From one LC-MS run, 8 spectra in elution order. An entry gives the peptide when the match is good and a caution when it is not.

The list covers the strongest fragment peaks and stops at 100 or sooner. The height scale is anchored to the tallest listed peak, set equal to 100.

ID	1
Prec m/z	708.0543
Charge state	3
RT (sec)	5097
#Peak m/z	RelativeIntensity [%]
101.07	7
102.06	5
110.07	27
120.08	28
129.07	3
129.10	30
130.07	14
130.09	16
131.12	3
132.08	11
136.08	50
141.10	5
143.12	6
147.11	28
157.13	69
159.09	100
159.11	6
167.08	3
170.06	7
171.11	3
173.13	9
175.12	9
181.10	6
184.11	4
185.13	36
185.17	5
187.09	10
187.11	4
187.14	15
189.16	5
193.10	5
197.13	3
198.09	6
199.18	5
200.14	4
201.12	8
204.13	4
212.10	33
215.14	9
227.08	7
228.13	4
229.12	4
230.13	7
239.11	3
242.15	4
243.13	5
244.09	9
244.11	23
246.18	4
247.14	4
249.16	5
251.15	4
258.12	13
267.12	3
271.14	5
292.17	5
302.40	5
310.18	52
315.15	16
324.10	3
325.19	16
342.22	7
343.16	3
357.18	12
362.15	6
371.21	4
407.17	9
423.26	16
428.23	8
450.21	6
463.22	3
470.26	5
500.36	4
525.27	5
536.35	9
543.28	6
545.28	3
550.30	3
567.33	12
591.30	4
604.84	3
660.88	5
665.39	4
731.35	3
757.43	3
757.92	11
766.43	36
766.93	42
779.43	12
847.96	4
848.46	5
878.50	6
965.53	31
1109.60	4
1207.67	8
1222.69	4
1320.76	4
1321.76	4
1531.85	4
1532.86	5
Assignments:
147.11	y_1 +K
310.18	y_2 +Y
423.26	y_3 +I
536.35	y_4 +L
665.39	y_5 +E
779.43	y_6 +N
878.50	y_7 +V
965.53	y_8 +S
1207.67	y_9 +K[GG]
1320.76	y_10 +L
660.88	y_10^2
1531.85	y_12 +PN
766.43	y_12^2
847.96	y_13^2 +Y
185.13	b_2 +IA
371.21	b_3 +W
428.23	b_4 +G
591.30	b_5 +Y
129.10	y_1-H2O
130.09	y_1-NH3
292.17	y_2-H2O
757.43	y_12-H2O^2
757.92	y_12-NH3^2
157.13	a_2
159.11	int(SV-CO)
184.11	int(PN-CO)
187.11	int(SV)
200.14	int(NL-CO)
212.10	int(PN)
215.14	int(EL-CO)
228.13	int(NL)
230.13	int(AW-CO)
243.13	int(EL)
244.09	int(NE)
244.11	int(WG)
258.12	int(AW)
315.15	int(AWG)
325.19	int(PNL)
343.16	int(VNE)
357.18	int(NEL)
407.17	int(WGY)
470.26	int(NELI)
567.33	int(PNLK[GG])
102.06	imm. E
136.08	imm. Y
159.09	imm. W
766.93	y_12^2+i
848.46	y_13^2+i
1321.76	y_10+i
1532.86	y_12+i
Hits: {"IAWGYPNLK[GG]SVNELIYK": "strong, 90%"}
PTMs: a diglycine remnant of ubiquitin on K9; Formula: C100H152N24O27; Theoretical neutral mass: 2121.1259 Da; Precursor error: +7.2 ppm; Backbone bonds with an ion: 14 of 16; Protein match: Large ribosomal subunit protein uL30 (RPL7, P18124)

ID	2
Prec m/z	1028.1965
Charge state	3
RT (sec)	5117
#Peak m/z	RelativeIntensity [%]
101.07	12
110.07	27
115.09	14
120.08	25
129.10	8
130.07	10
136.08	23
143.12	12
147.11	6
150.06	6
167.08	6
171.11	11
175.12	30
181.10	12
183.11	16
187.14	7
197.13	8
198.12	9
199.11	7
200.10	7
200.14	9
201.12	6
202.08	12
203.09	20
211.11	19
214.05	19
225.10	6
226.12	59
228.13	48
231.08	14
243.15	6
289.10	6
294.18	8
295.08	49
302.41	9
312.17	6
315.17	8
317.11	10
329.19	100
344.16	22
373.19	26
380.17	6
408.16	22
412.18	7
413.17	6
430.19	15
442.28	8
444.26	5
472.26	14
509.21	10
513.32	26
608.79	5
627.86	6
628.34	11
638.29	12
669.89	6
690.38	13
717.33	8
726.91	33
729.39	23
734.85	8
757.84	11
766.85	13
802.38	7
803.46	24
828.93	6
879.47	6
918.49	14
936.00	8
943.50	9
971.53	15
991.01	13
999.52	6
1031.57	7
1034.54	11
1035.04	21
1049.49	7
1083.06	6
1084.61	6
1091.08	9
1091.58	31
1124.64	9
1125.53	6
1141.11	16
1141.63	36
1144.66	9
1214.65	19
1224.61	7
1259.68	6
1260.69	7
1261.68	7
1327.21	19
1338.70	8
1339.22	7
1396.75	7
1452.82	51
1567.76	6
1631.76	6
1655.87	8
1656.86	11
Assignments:
175.12	y_1 +R
690.38	y_4 +C[Carbamidomethyl]LK[GG]
803.46	y_5 +I
918.49	y_6 +D
1031.57	y_7 +L
1144.66	y_8 +L
1259.68	y_9 +D
1396.75	y_10 +H
1655.87	y_13 +GTT
999.52	y_16^2 +QN[Deamidated]V
1035.04	y_17^2 +A
1091.58	y_18^2 +L
1141.11	y_19^2 +V
1214.65	y_20^2 +F
1327.21	y_22^2 +PQ
228.13	b_2 +LN
315.17	b_3 +S
430.19	b_4 +D
802.38	b_7 +PQF
1083.06	b_20^2
513.32	y_3-NH3
991.01	y_16-NH3^2
211.11	b_2-NH3
412.18	b_4-H2O
413.17	b_4-NH3
638.29	b_6-NH3
1567.76	b_15-H2O
200.14	a_2
317.11	int(NSD)
373.19	int(PQF)
472.26	int(PQFV)
101.07	imm. Q
110.07	imm. H
120.08	imm. F
1260.69	y_9+i
1656.86	y_13+i
Hits: {"LNSDPQFVLAQN[Deamidated]VGTTHDLLDIC[Carbamidomethyl]LK[GG]R": "moderate, 75%", "LNSDPQFVLAQ[Deamidated]NVGTTHDLLDIC[Carbamidomethyl]LK[GG]R": "very weak, 15%"}
Protein match: Bleomycin hydrolase (BLMH, Q13867)

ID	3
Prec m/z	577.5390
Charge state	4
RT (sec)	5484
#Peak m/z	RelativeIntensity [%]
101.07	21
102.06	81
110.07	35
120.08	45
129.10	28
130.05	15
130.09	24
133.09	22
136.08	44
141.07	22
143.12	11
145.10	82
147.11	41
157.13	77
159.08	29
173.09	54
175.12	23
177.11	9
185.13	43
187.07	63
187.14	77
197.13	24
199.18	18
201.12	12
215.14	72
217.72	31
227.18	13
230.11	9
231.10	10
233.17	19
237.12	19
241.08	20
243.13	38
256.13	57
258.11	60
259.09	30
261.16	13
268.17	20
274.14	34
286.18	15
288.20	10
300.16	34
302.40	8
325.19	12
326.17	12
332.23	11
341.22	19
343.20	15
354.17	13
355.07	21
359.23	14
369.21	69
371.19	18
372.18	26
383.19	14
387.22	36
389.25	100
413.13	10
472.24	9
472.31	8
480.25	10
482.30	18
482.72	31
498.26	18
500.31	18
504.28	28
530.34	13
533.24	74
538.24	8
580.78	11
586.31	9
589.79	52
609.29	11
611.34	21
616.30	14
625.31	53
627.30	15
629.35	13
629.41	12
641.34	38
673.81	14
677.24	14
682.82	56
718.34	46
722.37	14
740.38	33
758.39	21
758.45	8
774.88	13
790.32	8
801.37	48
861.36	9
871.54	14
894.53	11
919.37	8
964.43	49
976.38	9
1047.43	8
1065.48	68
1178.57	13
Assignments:
147.11	y_1 +K
389.25	y_2 +K[GG]
504.28	y_3 +D
641.34	y_4 +H
801.37	y_5 +C[Carbamidomethyl]
964.43	y_6 +Y
482.72	y_6^2
1065.48	y_7 +T
533.24	y_7^2
1178.57	y_8 +L
589.79	y_8^2
625.31	y_9^2 +A
682.82	y_10^2 +D
718.34	y_11^2 +A
774.88	y_12^2 +L
173.09	b_2 +TA
274.14	b_3 +T
387.22	b_4 +I
500.31	b_5 +I
629.35	b_6 +E
758.39	b_7 +E
129.10	y_1-H2O
130.09	y_1-NH3
580.78	y_8-H2O^2
616.30	y_9-H2O^2
673.81	y_10-H2O^2
256.13	b_3-H2O
369.21	b_4-H2O
482.30	b_5-H2O
611.34	b_6-H2O
740.38	b_7-H2O
145.10	a_2
359.23	a_4
472.31	a_5
157.13	int(LA-CO)
159.08	int(AD-CO)
185.13	int(LA)
187.07	int(AD)
187.14	int(TI-CO)
197.13	int(TI-H2O)
199.18	int(II-CO)
215.14	int(TI)
227.18	int(II)
231.10	int(EE-CO)
241.08	int(EE-H2O)
243.13	int(IE)
258.11	int(ADA)
259.09	int(EE)
268.17	int(ATI-H2O)
286.18	int(ATI)
300.16	int(LAD)
354.17	int(IEE-H2O)
371.19	int(LADA)
372.18	int(IEE)
413.13	int(C[Carbamidomethyl]HD)
538.24	int(LTYC[Carbamidomethyl])
102.06	imm. E
110.07	imm. H
136.08	imm. Y
Hits: {"TATIIEELADALTYC[Carbamidomethyl]HDK[GG]K picked at isotope +1": "very strong, 99%"}
PTMs: carbamidomethylation on C15 and a diglycine remnant of ubiquitin on K18; Formula: C99H160N26O35S; Theoretical neutral mass: 2305.1260 Da; Backbone bonds with an ion: 17 of 18; Protein match: Aurora kinase C (AURKC, Q9UQB9)

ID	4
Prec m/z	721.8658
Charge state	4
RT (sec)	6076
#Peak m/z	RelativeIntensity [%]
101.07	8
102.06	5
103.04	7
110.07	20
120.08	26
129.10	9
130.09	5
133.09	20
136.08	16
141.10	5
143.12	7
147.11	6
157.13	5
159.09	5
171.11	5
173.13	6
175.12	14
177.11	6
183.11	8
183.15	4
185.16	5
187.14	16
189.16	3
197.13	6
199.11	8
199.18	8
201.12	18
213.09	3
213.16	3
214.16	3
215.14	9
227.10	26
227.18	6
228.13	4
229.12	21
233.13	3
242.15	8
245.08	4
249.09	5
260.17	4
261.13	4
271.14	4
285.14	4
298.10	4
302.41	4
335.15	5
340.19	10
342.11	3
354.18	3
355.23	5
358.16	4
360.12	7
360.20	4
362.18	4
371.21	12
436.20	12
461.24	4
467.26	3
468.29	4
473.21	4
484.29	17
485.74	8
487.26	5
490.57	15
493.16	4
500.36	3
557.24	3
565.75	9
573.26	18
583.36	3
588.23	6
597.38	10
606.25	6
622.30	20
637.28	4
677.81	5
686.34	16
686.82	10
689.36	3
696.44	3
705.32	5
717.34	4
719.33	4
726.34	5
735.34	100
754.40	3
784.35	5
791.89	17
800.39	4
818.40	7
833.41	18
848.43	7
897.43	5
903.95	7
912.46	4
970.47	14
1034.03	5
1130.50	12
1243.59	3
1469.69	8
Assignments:
175.12	y_1 +R
335.15	y_2 +C[Carbamidomethyl]
436.20	y_3 +T
573.26	y_4 +H
686.34	y_5 +L
833.41	y_6 +F
970.47	y_7 +H
485.74	y_7^2
1130.50	y_8 +C[Carbamidomethyl]
565.75	y_8^2
1243.59	y_9 +I
622.30	y_9^2
686.82	y_10^2 +E
1469.69	y_11 +P
735.34	y_11^2
490.57	y_11^3
791.89	y_12^2 +L
848.43	y_13^2 +L
912.46	y_14^2 +Q
689.36	y_15^3 +K[GG]
229.12	b_2 +LD
358.16	b_3 +E
606.25	b_5 +TM[Oxidation]
719.33	b_6 +L
818.40	b_7 +V
557.24	y_8-NH3^2
677.81	y_10-H2O^2
726.34	y_11-H2O^2
903.95	y_14-NH3^2
588.23	b_5-H2O
754.40	b_7-CH4SO
800.39	b_7-H2O
201.12	a_2
185.16	int(LV-CO)
199.11	int(PE-CO)
199.18	int(LL-CO)
213.16	int(LV)
214.16	int(QL-CO)
227.10	int(PE)
227.18	int(LL)
233.13	int(M[Oxidation]L-CO)
242.15	int(QL)
245.08	int(DE)
249.09	int(TM[Oxidation])
261.13	int(M[Oxidation]L)
285.14	int(HF)
298.10	int(C[Carbamidomethyl]H)
340.19	int(LPE)
355.23	int(QLL)
360.20	int(M[Oxidation]LV)
362.18	int(TM[Oxidation]L)
371.21	int(K[GG]Q)
461.24	int(TM[Oxidation]LV)
484.29	int(K[GG]QL)
493.16	int(DETM[Oxidation])
583.36	int(LVK[GG]Q)
597.38	int(K[GG]QLL)
637.28	int(PEIC[Carbamidomethyl]H)
784.35	int(PEIC[Carbamidomethyl]HF)
101.07	imm. Q
102.06	imm. E
110.07	imm. H
120.08	imm. F
Hits: {"LDETM[Oxidation]LVK[GG]QLLPEIC[Carbamidomethyl]HFLHTC[Carbamidomethyl]R picked at isotope +1": "very strong, 99%"}
PTMs: oxidation on M5, a diglycine remnant of ubiquitin on K8, carbamidomethylation on C15 and carbamidomethylation on C21; Formula: C125H203N35O37S3; Theoretical neutral mass: 2882.4241 Da; Backbone bonds with an ion: 19 of 21; Protein match: Neurofibromin (NF1, P21359)

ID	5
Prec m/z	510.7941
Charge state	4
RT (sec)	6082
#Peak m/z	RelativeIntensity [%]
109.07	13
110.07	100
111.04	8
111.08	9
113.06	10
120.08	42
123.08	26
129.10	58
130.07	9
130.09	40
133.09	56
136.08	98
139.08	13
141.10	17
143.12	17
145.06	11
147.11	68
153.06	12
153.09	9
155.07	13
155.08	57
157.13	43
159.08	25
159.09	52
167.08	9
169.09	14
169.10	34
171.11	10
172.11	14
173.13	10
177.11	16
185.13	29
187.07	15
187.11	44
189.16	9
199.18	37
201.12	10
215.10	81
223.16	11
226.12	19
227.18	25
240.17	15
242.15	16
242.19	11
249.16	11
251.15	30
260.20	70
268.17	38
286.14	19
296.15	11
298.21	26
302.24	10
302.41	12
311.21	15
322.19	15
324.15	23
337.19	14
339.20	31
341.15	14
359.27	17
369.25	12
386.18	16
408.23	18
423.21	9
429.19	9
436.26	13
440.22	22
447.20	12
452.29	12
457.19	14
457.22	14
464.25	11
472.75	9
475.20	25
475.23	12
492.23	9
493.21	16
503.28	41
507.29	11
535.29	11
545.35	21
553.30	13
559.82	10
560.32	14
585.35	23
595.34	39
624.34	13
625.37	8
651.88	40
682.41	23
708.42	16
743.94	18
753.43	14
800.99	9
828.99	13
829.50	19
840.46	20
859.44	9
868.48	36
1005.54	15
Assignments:
147.11	y_1 +K
260.20	y_2 +L
359.27	y_3 +V
545.35	y_4 +W
682.41	y_5 +H
868.48	y_6 +W
1005.54	y_7 +H
503.28	y_7^2
559.82	y_8^2 +L
595.34	y_9^2 +A
651.88	y_10^2 +L
708.42	y_11^2 +L
743.94	y_12^2 +A
828.99	y_14^2 +GL
585.35	y_15^3 +P
215.10	b_2 +VD
286.14	b_3 +A
440.22	b_5 +PG
553.30	b_6 +L
624.34	b_7 +A
129.10	y_1-H2O
130.09	y_1-NH3
242.19	y_2-H2O
535.29	b_6-H2O
187.11	a_2
226.12	int(APG)
242.15	int(GLA)
268.17	int(PGL)
298.21	int(LAL)
322.19	int(ALH)
339.20	int(APGL)
341.15	int(DAPG)
369.25	int(ALLA)
423.21	int(HWV)
452.29	int(PGLAL)
110.07	imm. H
159.09	imm. W
560.32	y_8^2+i
829.50	y_14^2+i
Hits: {"VDAPGLALLALHWHWVLK picked at isotope +1": "strong, 90%"}
PTMs: none; Formula: C100H151N25O21; Theoretical neutral mass: 2038.1516 Da; Backbone bonds with an ion: 16 of 17; Protein match: Midasin (MDN1, Q9NU22)

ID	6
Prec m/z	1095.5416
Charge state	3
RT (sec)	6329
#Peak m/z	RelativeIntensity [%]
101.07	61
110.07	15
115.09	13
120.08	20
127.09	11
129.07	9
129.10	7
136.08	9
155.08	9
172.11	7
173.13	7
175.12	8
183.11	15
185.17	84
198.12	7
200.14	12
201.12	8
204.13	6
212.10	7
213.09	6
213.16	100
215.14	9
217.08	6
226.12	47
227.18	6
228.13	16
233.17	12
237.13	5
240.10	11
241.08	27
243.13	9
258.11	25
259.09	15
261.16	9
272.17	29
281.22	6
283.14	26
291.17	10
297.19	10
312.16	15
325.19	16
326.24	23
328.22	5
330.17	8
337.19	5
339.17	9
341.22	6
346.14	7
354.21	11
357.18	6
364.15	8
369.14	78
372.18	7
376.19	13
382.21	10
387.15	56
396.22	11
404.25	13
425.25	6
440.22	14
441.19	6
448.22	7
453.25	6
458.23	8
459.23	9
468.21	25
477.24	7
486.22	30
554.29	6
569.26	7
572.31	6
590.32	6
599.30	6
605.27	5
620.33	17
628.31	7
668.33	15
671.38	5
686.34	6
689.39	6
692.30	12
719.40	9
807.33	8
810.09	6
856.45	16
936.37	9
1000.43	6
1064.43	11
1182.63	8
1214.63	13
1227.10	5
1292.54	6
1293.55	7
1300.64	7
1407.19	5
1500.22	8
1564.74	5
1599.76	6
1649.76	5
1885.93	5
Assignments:
175.12	y_1 +R
272.17	y_2 +P
605.27	y_5 +GM[Oxidation]E
692.30	y_6 +S
807.33	y_7 +D
936.37	y_8 +E
1064.43	y_9 +Q
1292.54	y_11 +DI
213.16	b_2 +IV
326.24	b_3 +L
689.39	b_6 +FDT
628.31	y_6-CH4SO
1000.43	y_9-CH4SO
671.38	b_6-H2O
185.17	a_2
312.16	int(DTL-H2O)
328.22	int(TLL)
330.17	int(DTL)
346.14	int(FDT-H2O)
357.18	int(DIQ)
364.15	int(FDT)
372.18	int(LEE)
376.19	int(LFD)
477.24	int(LFDT)
486.22	int(DIQE)
101.07	imm. Q
120.08	imm. F
136.08	imm. Y
1293.55	y_11+i
Hits: {"IVLFDTLLEEYSVLNK[GG]DIQEDSGM[Oxidation]EPR picked at isotope +1": "strong, 85%"}
PTMs: a diglycine remnant of ubiquitin on K16 and oxidation on M24; Formula: C143H227N35O51S; Theoretical neutral mass: 3282.5966 Da; Backbone bonds with an ion: 11 of 26; Protein match: CAAX prenyl protease 1 homolog (ZMPSTE24, O75844)

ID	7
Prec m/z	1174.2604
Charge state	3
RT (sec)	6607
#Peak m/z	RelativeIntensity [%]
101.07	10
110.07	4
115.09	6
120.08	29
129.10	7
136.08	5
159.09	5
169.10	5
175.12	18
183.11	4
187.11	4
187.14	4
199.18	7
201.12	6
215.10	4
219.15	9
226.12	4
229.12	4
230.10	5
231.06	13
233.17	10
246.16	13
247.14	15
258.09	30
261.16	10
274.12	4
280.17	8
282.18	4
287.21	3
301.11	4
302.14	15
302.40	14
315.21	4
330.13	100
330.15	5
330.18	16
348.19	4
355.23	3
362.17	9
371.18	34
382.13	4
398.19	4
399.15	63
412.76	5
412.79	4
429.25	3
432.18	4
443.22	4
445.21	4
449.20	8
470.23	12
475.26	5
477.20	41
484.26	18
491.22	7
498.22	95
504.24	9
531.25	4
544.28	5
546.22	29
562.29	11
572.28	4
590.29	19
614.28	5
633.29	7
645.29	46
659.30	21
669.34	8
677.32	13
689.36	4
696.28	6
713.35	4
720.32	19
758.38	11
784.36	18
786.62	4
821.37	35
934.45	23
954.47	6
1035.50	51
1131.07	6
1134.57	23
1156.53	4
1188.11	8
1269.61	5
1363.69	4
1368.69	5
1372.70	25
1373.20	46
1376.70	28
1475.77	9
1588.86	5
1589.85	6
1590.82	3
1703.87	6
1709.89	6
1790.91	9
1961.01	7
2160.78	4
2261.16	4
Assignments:
175.12	y_1 +R
246.16	y_2 +A
504.24	y_4 +EE
633.29	y_5 +E
720.32	y_6 +S
821.37	y_7 +T
934.45	y_8 +L
1035.50	y_9 +T
1134.57	y_10 +V
1376.70	y_11 +K[GG]
1475.77	y_12 +V
1588.86	y_13 +L
1703.87	y_14 +D
1790.91	y_15 +S
1961.01	y_17 +GI
1131.07	y_20^2 +GQN[Deamidated]
1372.70	y_24^2
231.06	b_2 +DD
330.13	b_3 +V
477.20	b_4 +F
590.29	b_5 +L
677.32	b_6 +S
1363.69	y_24-H2O^2
572.28	b_5-H2O
659.30	b_6-H2O
758.38	b_7-H2O
302.14	a_3
449.20	a_4
562.29	a_5
169.10	int(SV-H2O)
183.11	int(LS-H2O)
187.11	int(SV)
201.12	int(LS)
215.10	int(DV)
219.15	int(VF-CO)
229.12	int(DL)
230.10	int(PC[Carbamidomethyl]-CO)
233.17	int(FL-CO)
247.14	int(VF)
258.09	int(PC[Carbamidomethyl])
261.16	int(FL)
274.12	int(C[Carbamidomethyl]I)
301.11	int(GQN[Deamidated])
330.18	int(FLS-H2O)
348.19	int(FLS)
362.17	int(DVF)
371.18	int(PC[Carbamidomethyl]I)
475.26	int(DVFL)
484.26	int(PC[Carbamidomethyl]IL)
669.34	int(PC[Carbamidomethyl]ILGQ)
101.07	imm. Q
120.08	imm. F
1373.20	y_24^2+i
1589.85	y_13+i
Hits: {"DDVFLSVPC[Carbamidomethyl]ILGQN[Deamidated]GISDLVK[GG]VTLTSEEEAR picked at isotope +1": "strong, 85%"}
PTMs: carbamidomethylation on C9, deamidation on N14 and a diglycine remnant of ubiquitin on K21; Formula: C151H247N39O55S; Theoretical neutral mass: 3518.7450 Da; Backbone bonds with an ion: 22 of 30; Protein match: L-lactate dehydrogenase A chain (LDHA, P00338)

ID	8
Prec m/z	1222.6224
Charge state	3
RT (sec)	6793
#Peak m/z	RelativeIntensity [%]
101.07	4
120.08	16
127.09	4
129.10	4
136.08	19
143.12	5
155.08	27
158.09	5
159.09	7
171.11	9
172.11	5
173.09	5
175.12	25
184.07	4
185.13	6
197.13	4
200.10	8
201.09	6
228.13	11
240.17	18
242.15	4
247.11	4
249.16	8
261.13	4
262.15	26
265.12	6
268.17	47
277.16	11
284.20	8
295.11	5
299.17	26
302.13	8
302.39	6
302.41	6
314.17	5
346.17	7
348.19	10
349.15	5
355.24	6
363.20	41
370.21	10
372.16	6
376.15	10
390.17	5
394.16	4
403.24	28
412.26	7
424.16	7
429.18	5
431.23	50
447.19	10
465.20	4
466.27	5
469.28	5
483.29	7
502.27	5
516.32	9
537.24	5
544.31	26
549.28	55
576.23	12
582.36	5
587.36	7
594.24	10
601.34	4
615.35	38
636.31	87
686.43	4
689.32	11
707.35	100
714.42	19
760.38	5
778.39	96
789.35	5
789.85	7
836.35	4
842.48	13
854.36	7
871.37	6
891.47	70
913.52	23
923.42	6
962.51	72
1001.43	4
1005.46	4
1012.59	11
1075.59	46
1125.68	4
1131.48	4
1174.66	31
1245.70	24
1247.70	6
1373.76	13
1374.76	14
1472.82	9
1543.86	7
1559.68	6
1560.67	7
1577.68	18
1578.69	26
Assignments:
175.12	y_1 +R
262.15	y_2 +S
363.20	y_3 +T
549.28	y_4 +W
636.31	y_5 +S
707.35	y_6 +A
778.39	y_7 +A
891.47	y_8 +L
962.51	y_9 +A
1075.59	y_10 +L
1174.66	y_11 +V
1245.70	y_12 +A
1373.76	y_13 +Q
1472.82	y_14 +V
1543.86	y_15 +A
394.16	b_3 +EYT
465.20	b_4 +A
594.24	b_5 +E
854.36	b_7 +IM[Oxidation]
1001.43	b_8 +F
1577.68	b_13
158.09	y_1-NH3
346.17	y_3-NH3
760.38	y_7-H2O
376.15	b_3-H2O
447.19	b_4-H2O
576.23	b_5-H2O
689.32	b_6-H2O
836.35	b_7-H2O
1559.68	b_13-H2O
1560.67	b_13-NH3
265.12	a_2
127.09	int(PG-CO)
143.12	int(GL-CO)
155.08	int(PG)
171.11	int(GL)
172.11	int(QA-CO)
173.09	int(TA)
185.13	int(IA)
197.13	int(VP)
200.10	int(QA)
201.09	int(AE)
228.13	int(VQ)
249.16	int(LY-CO)
261.13	int(IM[Oxidation])
268.17	int(PGL)
277.16	int(LY)
284.20	int(IAV)
295.11	int(M[Oxidation]F)
299.17	int(AVQ)
302.13	int(TAE)
314.17	int(AEI)
348.19	int(YIA)
349.15	int(SFN)
355.24	int(AVLA)
370.21	int(AVQA)
372.16	int(EIM[Oxidation]-H2O)
390.17	int(EIM[Oxidation])
412.26	int(IAVQ)
424.16	int(M[Oxidation]FE)
431.23	int(PGLY)
537.24	int(EIM[Oxidation]F)
544.31	int(PGLYI)
615.35	int(PGLYIA)
101.07	imm. Q
120.08	imm. F
136.08	imm. Y
159.09	imm. W
1374.76	y_13+i
1578.69	b_13+i
Hits: {"EYTAEIM[Oxidation]FESFNVPGLYIAVQAVLALAASWTSR picked at isotope +2": "very strong, 99%"}
PTMs: oxidation on M7; Formula: C169H255N39O50S; Theoretical neutral mass: 3662.8331 Da; Backbone bonds with an ion: 21 of 32; Protein match: Actin-related protein 3 (ACTR3, P61158)

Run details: Derived from Homo sapiens. Lysis in SDC buffer, reduction/alkylation, trypsin/LysC digestion; basic reversed-phase fractionation into 96 fractions concatenated into pools; K-ε-GG antibody diGly enrichment; nanoLC (50 cm C18) on Q Exactive HF-X, DDA Top12 HCD for library. Experimental condition: strain: U2OS; material: cells; treatment: MG132 (proteasome inhibitor); dose: 10 µM; time: 4 h; medium: DMEM with 10% fetal bovine serum; extract: diGly (K-ε-GG) antibody enrichment; fraction: pool P2. The enzyme used for digestion was trypsin. Fragmentation | HCD.